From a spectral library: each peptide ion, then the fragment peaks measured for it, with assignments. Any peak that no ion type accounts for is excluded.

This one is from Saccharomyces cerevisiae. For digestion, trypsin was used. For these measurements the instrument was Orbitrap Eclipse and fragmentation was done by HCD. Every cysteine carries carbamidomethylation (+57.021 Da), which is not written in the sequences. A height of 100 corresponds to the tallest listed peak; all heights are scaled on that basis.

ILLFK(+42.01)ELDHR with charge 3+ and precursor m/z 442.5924
```text
120.081;42 F immonium
126.092;35 K(ac)-NH3 immonium
143.118;2 K(ac) immonium
158.093;1 y1-NH3
175.120;21 y1
199.181;66 a2
227.176;24 b2
233.166;23 int. LF-CO
261.161;5 int. LF
272.162;4 int. K(+42.01)E-CO
282.147;1 int. K(+42.01)E-H2O
294.169;3 y2-H2O
295.152;3 y2-NH3
300.157;7 int. K(+42.01)E
312.179;100 y2
318.182;14 int. FK(+42.01)
326.165;1 y5-H2O(2+)
410.179;2 y3-NH3
411.218;1 y6-H2O(2+)
413.241;3 int. K(+42.01)EL
420.224;22 y6(2+)
427.206;12 y3
431.267;10 int. LFK(+42.01)
447.225;8 int. FK(+42.01)E
484.753;3 y7-H2O(2+)
493.758;32 y7(2+)
522.276;2 y4-H2O
528.268;3 int. K(+42.01)ELD
540.291;22 y4
550.300;16 y8(2+)
560.310;4 int. LFK(+42.01)E
606.842;3 y9(2+)
651.322;7 y5-H2O
669.333;57 y5
821.429;3 y6-H2O
822.419;3 y6-NH3
839.438;58 y6
968.496;2 y7-H2O
969.488;2 y7-NH3
986.507;33 y7
1099.590;2 y8
```
Probability: 99%

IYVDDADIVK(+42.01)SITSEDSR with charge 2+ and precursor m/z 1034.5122
```text
175.119;22 y1
235.145;9 int. YV-CO
249.160;61 a2
262.152;60 y2
263.140;8 int. YV
277.156;55 b2
302.099;12 int. DDA
330.130;7 int. VDD
376.224;8 b3
377.179;12 y3
415.183;10 int. DADI
417.126;19 int. DDAD
593.253;23 y5
694.301;31 y6
774.332;9 b7-H2O
792.342;20 b7
807.384;20 y7
894.417;70 y8
1064.520;100 y9
1163.589;81 y10
1276.677;37 y11
1391.702;44 y12
1462.741;26 y13
1577.768;31 y14
1692.795;48 y15
1791.860;25 y16
```
Probability: 99%

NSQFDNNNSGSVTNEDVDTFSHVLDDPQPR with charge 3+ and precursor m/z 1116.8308
```text
175.120;3 y1
202.083;4 b2
216.099;4 int. SQ
244.094;2 int. NE
255.146;5 y2-NH3
272.172;4 y2
312.131;5 b3-H2O
313.115;2 b3-NH3
330.142;8 b3
460.171;2 int. TNED
480.255;3 y4-NH3
497.284;100 y4
612.310;10 y5
727.337;4 y6
840.421;9 y7
939.489;5 y8
1076.547;5 y9
1163.580;9 y10
1208.059;2 y22(2+)
1310.650;3 y11
1411.694;6 y12
1526.728;4 y13
1527.730;6 y13 13C
1625.803;2 y14
1740.832;2 y15
1741.828;3 y15 13C
```
Probability: 99%

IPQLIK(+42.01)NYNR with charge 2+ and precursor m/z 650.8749
```text
126.092;37 K(ac)-NH3 immonium
136.076;15 Y immonium
175.120;16 y1
183.150;10 a2
211.145;7 b2
289.163;5 y2
321.193;5 b3-H2O
339.204;37 b3
424.293;7 a4
452.226;5 y3
452.288;17 b4
566.269;25 y4
585.819;19 y9-NH3(2+)
594.332;100 y9(2+)
736.375;52 y5
849.459;57 y6
962.543;86 y7
1073.571;8 y8-NH3
1090.602;50 y8
1187.654;16 y9
```
Probability: 99%

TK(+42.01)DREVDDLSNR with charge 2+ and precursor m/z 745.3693
```text
158.093;9 y1-NH3
175.119;48 y1
471.269;9 y4-H2O
489.279;100 y4
501.231;8 b8(2+)
552.276;47 y9(2+)
604.306;58 y5
719.330;14 y6
736.359;28 precursor-H2O(2+)
736.858;37 precursor-NH3(2+)
886.427;54 b7
1001.453;86 b8
1114.534;11 b9
1315.614;9 b11
1316.609;11 b11 13C
```
Probability: 98%

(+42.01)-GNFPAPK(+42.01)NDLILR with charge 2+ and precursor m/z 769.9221
```text
141.102;7 int. PA-CO
169.098;5 int. PA
175.120;14 y1
214.083;31 b2
268.166;7 int. PK(+42.01)
288.204;8 y2
333.157;23 a3
361.152;17 b3
401.289;4 y3
458.205;4 b4
497.237;5 int. PK(+42.01)ND
505.805;64 y8(2+)
514.373;11 y4
541.324;6 y9(2+)
589.850;13 y10(2+)
610.321;3 int. PK(+42.01)NDL
629.401;4 y5
743.443;13 y6
896.522;3 y7-NH3
913.549;7 y7
1010.602;72 y8
1081.638;20 y9
1161.668;4 y10-NH3
1178.691;100 y10
```
Probability: 99%